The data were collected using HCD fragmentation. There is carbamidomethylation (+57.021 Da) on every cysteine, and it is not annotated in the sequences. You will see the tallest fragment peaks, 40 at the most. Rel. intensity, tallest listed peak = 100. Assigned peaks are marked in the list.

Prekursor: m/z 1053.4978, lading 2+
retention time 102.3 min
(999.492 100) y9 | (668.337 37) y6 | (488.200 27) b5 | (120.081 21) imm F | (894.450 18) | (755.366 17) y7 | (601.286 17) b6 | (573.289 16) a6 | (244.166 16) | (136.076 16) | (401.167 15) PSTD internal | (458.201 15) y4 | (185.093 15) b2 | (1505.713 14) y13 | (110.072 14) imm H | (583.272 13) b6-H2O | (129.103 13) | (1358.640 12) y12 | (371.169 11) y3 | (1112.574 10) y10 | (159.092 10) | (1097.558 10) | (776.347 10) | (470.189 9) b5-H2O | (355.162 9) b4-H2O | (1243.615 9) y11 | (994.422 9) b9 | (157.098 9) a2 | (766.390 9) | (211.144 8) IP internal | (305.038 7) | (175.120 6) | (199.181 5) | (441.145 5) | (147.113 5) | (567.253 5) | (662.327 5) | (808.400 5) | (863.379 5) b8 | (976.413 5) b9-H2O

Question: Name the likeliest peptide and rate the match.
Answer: SPSTDIFDMIPFSPISHQS
Confidence: high